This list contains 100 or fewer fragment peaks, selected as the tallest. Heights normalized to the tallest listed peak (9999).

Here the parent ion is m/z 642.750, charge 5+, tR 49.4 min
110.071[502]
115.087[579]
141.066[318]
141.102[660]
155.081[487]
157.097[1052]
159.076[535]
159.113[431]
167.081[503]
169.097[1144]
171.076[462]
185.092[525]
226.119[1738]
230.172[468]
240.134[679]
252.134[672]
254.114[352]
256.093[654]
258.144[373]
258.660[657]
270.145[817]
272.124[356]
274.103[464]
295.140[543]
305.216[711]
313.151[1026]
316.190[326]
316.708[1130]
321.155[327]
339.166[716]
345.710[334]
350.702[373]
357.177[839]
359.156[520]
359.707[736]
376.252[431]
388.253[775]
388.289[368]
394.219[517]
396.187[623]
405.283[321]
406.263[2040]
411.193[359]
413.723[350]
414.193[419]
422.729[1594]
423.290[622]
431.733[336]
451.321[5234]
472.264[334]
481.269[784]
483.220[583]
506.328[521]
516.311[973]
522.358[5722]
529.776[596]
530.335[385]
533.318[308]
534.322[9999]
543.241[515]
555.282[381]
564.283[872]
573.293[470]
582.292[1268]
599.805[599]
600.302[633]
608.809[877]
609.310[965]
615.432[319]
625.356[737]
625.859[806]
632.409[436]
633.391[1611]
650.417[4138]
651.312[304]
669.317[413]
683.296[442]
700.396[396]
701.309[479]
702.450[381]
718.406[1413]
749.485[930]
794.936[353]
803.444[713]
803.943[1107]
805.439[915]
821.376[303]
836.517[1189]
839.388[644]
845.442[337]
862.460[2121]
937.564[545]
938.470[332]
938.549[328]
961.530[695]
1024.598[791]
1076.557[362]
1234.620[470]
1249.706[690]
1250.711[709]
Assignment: [TMTpro]-TQPSSGVDSAVGTLPATSPQSTSVQAK[TMTpro]
Certainty: 99%
Other contenders: nothing close
Modifications: a TMTpro tag on the N-terminus and a TMTpro tag on K27
Formula: C124[13C]14H231N33[15N]4O49
Monoisotopic mass: 3208.7072 Da
Backbone bonds with an ion: 17 of 26
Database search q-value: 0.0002
From protein: Treacle protein (TCOF1, Q13428)
Location: 1094-1120
Taxon: Homo sapiens
Measured neutral mass: 3208.714 Da
Annotation:
- 141.066: int(SA-18)
- 141.102: int(PA-28)
- 157.097: int(GV)
- 159.076: int(SA)
- 167.081: int(PS-18)
- 169.097: int(PA)
- 185.092: int(PS)
- 226.119: int(QP)
- 240.134: int(SAV-18)
- 252.134: int(PAT-18)
- 254.114: int(PSS-18)
- 256.093: int(DSA-18)
- 258.144: int(SAV)
- 270.145: int(PAT)
- 272.124: int(PSS)
- 274.103: int(DSA)
- 295.140: int(QPS-18)
- 305.216: cleaved tag
- 313.151: int(QPS)
- 357.177: int(PATS)
- 359.156: int(SGVD)
- 406.263: b1
- 451.321: y1
- 506.328: a2
- 516.311: b2-18
- 522.358: y2
- 534.322: b2
- 543.241: int(PSSGVD)
- 582.292: int(PATSPQ)
- 600.302: int(PQSTSV)
- 625.356: y9(2+)
- 625.859: y9(2+) iso1
- 632.409: y3-18
- 633.391: y3-17
- 650.417: y3
- 700.396: b4-18
- 718.406: b4
- 749.485: y4
- 794.936: y13-17(2+)
- 803.444: y13(2+)
- 803.943: y13(2+) iso1
- 805.439: b5
- 836.517: y5
- 845.442: b6-17
- 862.460: b6
- 937.564: y6
- 961.530: b7
- 1024.598: y7
- 1076.557: b8
- 1234.620: b10
- 1249.706: y9
- 1250.711: y9 iso1

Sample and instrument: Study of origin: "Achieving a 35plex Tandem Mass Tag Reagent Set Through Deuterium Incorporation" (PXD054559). This one is from Homo sapiens. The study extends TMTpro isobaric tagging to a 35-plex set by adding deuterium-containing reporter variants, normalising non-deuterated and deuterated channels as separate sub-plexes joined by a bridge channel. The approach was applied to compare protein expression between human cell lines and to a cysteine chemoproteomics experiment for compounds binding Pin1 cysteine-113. Recorded for this sample: material: cells. enzyme=trypsin. MS2 fragmentation method: HCD.